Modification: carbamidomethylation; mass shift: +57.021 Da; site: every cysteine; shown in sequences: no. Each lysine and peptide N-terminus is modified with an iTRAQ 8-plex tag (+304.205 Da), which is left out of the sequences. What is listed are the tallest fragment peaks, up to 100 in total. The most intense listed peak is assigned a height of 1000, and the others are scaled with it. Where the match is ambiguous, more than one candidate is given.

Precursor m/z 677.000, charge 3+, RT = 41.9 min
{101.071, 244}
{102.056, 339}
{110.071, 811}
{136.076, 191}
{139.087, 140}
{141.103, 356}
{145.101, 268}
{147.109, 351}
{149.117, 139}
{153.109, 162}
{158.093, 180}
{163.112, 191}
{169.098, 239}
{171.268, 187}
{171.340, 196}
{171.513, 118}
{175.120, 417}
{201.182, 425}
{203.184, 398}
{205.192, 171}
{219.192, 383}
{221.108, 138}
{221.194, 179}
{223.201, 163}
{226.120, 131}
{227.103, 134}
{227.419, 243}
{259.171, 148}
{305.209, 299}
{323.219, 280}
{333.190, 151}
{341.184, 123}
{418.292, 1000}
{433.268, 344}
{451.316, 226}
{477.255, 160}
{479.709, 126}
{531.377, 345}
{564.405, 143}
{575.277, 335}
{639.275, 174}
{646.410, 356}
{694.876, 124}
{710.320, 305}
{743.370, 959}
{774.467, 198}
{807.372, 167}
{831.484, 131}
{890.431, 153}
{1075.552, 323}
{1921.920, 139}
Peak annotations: 175.12 -> y1, 639.28 -> y5, 710.32 -> y6, 807.37 -> y7, 418.29 -> b1, 531.38 -> b2, 646.41 -> b3, 774.47 -> b4, 831.48 -> b5, 1075.55 -> b7, 158.09 -> y1-NH3, 575.28 -> y5-CH4SO, 743.37 -> y7-CH4SO, 890.43 -> y8-CH4SO, 101.07 -> immonium Q, 102.06 -> immonium E
Sequence: ILDQGEDFPASEM[+15.9949]TR - near certain, 99%
PTMs: oxidation on M13
Bond coverage: 10 of 14

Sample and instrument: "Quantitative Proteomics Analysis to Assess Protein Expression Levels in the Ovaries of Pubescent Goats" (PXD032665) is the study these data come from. The material is from Capra hircus. Experimental condition: strain: Anhui white goat; material: ovary; itraq mix: prepubertal and pubertal ovaries. Peptides were generated by digestion with trypsin. Instrument | Q Exactive HF.